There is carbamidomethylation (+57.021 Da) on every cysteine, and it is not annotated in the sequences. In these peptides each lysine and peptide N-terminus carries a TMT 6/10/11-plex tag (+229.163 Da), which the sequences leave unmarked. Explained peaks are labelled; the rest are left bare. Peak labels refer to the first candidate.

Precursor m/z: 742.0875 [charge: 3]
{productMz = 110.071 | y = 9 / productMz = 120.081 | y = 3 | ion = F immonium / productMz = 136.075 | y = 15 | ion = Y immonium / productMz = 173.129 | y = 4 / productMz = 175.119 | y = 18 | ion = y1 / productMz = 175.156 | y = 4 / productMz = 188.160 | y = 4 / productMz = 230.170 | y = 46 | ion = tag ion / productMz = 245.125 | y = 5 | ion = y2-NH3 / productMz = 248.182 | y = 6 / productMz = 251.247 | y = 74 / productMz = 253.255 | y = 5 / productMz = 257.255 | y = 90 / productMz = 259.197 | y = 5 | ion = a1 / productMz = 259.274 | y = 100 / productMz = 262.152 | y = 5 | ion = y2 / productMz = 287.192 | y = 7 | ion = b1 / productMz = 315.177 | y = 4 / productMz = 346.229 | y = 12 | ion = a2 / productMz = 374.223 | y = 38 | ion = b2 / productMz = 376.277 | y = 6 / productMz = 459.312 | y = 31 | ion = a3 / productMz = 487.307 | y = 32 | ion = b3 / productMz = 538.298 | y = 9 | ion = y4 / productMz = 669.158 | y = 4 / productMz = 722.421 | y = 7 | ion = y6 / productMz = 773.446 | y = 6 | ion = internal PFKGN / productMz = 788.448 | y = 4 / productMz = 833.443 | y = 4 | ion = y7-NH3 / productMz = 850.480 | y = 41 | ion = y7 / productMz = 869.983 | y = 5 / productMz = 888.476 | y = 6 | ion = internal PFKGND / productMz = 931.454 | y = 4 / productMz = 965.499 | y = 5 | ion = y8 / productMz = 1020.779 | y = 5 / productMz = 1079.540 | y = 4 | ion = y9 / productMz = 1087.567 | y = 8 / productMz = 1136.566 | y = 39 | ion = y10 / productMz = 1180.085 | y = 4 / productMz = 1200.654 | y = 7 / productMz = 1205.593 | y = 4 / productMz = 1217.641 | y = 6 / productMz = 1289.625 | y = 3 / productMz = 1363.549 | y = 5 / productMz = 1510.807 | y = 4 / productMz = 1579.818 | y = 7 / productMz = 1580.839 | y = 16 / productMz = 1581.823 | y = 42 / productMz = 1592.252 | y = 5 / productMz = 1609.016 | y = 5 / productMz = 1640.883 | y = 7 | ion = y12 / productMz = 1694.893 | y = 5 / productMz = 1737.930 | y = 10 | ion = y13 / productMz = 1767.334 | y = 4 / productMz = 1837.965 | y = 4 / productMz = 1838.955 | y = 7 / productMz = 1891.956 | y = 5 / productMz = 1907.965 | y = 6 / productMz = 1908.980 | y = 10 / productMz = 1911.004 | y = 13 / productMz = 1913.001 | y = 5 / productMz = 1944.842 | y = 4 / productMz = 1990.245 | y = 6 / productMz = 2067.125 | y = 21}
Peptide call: GSIPFKGNDQAIYISR [99%]
Modified residues: only the fixed ones
Elemental formula: C95[13C]8H164N24[15N]2O28
Precursor mass error: -0.5 ppm
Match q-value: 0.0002
Protein match: Protein scribble (MGAL_10B085492, A0A8B6F0T3)
Location: 655-670
Organism: Mytilus galloprovincialis
Precursor neutral mass: 2223.241 Da

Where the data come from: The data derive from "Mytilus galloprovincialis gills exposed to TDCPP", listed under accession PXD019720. organism=Mytilus galloprovincialis. Proteins were proteolysed with trypsin. These spectra were measured on LTQ Orbitrap Elite.